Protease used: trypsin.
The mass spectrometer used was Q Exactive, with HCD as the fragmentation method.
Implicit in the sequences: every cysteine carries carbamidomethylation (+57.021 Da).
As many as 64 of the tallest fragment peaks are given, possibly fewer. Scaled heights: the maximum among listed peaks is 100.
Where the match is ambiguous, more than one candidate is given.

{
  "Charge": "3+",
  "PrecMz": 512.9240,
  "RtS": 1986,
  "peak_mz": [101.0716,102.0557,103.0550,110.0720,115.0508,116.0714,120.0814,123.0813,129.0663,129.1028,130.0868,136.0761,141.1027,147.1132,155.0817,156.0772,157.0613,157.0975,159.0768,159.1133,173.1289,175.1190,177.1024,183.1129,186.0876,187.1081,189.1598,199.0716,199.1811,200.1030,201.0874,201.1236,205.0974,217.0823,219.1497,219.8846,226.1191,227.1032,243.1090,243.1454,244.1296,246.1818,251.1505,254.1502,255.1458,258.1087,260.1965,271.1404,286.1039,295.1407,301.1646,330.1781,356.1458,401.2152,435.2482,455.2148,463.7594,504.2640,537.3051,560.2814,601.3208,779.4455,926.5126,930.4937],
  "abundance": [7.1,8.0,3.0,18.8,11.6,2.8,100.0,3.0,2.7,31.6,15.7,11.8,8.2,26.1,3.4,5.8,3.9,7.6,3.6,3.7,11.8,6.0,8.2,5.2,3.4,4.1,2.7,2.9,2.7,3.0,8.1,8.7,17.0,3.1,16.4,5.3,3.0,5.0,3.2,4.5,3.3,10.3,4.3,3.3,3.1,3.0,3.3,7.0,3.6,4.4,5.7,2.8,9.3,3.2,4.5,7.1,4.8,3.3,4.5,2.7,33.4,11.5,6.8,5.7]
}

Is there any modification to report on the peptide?
Yes. To be listed: a diglycine remnant of ubiquitin on K8.

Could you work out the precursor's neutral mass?
1535.750 Da, the result of (m/z minus 1.00728) times 3.

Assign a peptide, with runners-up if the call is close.
FGVSSESK[GG]PEEVK (confidence 0.99)

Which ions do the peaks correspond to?
102.0557 imm E
120.0814 imm F
129.1028 y1-H2O
130.0868 y1-NH3
147.1132 y1
157.0975 int(GV)
159.1133 int(VS-CO)
177.1024 a2
187.1081 int(VS)
199.0716 int(SE-H2O)
205.0974 b2
217.0823 int(SE)
226.1191 int(GVS-H2O)
227.1032 int(PE)
244.1296 int(GVS)
246.1818 y2
301.1646 y5(2+)
330.1781 int(SK[GG])
356.1458 int(PEE)
455.2148 int(PEEV)
504.2640 y4
601.3208 y5
930.4937 y7

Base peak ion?
The peak at m/z 120.0814 belongs to imm F, i.e. the immonium ion of phenylalanine.

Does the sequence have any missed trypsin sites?
None.

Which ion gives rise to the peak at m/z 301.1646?
The peak at m/z 301.1646 is assigned to y5(2+), which represents the last 5 residues (PEEVK), charge 2+.